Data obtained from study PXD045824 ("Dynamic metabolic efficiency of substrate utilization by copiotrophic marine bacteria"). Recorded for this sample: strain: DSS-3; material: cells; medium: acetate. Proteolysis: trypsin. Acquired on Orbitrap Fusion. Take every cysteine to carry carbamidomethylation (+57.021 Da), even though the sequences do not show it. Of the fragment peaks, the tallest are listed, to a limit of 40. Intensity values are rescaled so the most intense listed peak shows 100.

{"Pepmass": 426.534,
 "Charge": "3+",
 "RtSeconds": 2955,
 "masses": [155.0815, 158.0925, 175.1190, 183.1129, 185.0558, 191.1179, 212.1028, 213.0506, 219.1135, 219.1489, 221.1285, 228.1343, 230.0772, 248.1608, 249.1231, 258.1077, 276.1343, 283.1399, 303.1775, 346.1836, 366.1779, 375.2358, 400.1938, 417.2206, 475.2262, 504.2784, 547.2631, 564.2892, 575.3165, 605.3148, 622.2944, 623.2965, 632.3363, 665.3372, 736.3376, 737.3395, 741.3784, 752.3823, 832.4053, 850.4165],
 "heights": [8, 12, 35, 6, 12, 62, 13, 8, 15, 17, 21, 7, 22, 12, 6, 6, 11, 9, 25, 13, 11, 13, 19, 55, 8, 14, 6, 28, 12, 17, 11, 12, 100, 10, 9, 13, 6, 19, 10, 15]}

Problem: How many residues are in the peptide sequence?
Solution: The peptide is 13 residues long.

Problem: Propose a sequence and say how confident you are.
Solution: DNTPGGATFNGAR
Probability correct: 99%
Other candidates: none close

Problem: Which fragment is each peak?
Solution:
158.0925  y1-NH3
175.1190  y1
212.1028  internal-PGG
213.0506  b2-NH3
230.0772  b2
283.1399  internal-PGGA
303.1775  y3
400.1938  y4-NH3
417.2206  y4
547.2631  y5-NH3
564.2892  y5
665.3372  y6
832.4053  y9-H2O
850.4165  y9

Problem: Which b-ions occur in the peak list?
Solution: b2.

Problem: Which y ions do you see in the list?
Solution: y1, y3, y4, y5, y6 and y9.

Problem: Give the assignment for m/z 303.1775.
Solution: m/z 303.1775 represents y3, namely the last 3 residues (GAR), charge 1+.

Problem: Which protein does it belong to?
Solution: Outer membrane porin (SPO3430, Q5LMY2, Ruegeria pomeroyi), residues 89 to 101.